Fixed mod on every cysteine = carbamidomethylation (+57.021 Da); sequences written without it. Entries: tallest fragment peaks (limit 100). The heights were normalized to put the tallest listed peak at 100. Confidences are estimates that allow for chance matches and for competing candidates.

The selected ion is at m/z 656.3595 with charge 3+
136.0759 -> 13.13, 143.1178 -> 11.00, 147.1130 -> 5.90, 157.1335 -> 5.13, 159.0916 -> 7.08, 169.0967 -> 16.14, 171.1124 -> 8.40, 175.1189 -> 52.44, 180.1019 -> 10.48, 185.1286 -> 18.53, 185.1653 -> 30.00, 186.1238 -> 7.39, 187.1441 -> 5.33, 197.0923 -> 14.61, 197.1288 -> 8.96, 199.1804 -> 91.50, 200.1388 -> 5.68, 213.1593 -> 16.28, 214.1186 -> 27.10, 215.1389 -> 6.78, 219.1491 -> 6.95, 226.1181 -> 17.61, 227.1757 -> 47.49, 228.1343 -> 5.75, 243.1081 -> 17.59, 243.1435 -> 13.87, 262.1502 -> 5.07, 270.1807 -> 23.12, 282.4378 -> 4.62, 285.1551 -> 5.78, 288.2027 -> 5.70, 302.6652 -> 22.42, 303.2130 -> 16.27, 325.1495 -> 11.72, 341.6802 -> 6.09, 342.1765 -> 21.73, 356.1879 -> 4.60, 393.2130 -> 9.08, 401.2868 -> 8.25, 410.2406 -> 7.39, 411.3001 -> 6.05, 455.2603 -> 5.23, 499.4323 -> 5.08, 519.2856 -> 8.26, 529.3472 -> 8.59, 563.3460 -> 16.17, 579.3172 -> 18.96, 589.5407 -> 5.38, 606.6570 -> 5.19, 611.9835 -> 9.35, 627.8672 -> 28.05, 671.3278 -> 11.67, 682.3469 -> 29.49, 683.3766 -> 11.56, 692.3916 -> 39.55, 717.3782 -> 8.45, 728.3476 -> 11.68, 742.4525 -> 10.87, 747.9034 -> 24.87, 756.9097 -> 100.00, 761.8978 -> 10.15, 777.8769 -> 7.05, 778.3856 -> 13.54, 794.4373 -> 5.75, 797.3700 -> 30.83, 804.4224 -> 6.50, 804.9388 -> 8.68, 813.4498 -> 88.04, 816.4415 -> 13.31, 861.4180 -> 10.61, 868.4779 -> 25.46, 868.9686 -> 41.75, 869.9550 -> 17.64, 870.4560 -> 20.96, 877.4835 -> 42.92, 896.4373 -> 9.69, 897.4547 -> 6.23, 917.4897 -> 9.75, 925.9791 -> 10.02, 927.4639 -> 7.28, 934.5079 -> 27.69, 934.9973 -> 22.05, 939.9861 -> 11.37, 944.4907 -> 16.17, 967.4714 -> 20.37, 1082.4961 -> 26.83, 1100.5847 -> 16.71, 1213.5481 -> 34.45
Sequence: VNQLEEERVQNVQLLR 99%
PTMs: none | Monoisotopic mass: 1966.0596 Da | Precursor error: -1.5 ppm | Matched intensity: 51% | Cleavages seen: 12 of 15 | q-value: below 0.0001 | From protein: Kinesin-like protein (EmuJ_001025000, A0A068YK45) | Residues: 625-640 | Protein's organism: Echinococcus multilocularis
Ions assigned: 175.1189 y1+; 186.1238 a2+; 197.0923 b2-NH3+; 199.1804 int LL-CO; 200.1388 int VQ-CO; 214.1186 b2+; 227.1757 int LL; 228.1343 int VQ; 243.1081 int NQ; 288.2027 y2+; 325.1495 b3-NH3+; 342.1765 b3+; 401.2868 y3+; 455.2603 b4+; 529.3472 y4+; 563.3460 y9++; 627.8672 y10++; 683.3766 y11-H2O++; 692.3916 y11++; 742.4525 y6+; 747.9034 y12-H2O++; 756.9097 y12++; 804.9388 y13-NH3++; 813.4498 y13++; 868.4779 y14-H2O++; 868.9686 y14-NH3++; 877.4835 y14++; 934.5079 y15++

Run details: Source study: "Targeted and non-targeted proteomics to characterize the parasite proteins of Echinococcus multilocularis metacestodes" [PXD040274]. The sample originates from Echinococcus multilocularis. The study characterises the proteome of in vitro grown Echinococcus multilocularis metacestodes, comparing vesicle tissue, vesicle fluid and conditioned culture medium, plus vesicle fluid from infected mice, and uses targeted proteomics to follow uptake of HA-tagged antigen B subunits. Sample details: material: metacestode vesicle tissue; method: nanoLC C18, Q Exactive, data-dependent label-free. Digestion enzyme: trypsin. Dissociation method: HCD.